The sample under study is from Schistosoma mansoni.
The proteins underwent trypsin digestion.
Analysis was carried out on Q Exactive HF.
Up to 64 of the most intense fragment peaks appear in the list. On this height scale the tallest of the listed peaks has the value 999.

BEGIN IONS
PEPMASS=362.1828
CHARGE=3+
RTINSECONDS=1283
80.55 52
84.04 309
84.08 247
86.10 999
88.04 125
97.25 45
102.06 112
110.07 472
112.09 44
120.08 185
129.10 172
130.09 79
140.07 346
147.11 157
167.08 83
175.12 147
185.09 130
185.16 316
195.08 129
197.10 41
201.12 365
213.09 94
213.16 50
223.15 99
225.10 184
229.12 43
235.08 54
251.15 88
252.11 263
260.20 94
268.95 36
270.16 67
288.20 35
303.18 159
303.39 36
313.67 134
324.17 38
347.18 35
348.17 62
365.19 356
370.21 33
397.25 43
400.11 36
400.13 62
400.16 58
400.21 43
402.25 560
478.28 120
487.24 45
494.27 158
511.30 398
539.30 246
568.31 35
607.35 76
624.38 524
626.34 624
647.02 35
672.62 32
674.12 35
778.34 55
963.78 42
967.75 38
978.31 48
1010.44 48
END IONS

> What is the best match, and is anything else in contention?
ETDLSHVQR
Match confidence: 99%
Also possible: none found

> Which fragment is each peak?
imm. E-H2O 84.04
imm. L/I 86.10
imm. D 88.04
a1 102.06
imm. H 110.07
imm. R-NH3 112.09
y1 175.12
b2-H2O 213.09
y4^2 270.16
y2 303.18
y5^2 313.67
internal SHV 324.17
internal HVQ 365.19
y6^2 370.21
y3 402.25
y4 539.30
y5 626.34

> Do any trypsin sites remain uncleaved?
Count: 0.

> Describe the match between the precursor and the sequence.
The error is -4.0 ppm relative to the theoretical m/z of 362.1842.

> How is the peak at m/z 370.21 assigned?
Ion y6^2 is the peak at m/z 370.21: the last 6 residues (LSHVQR), charge 2+.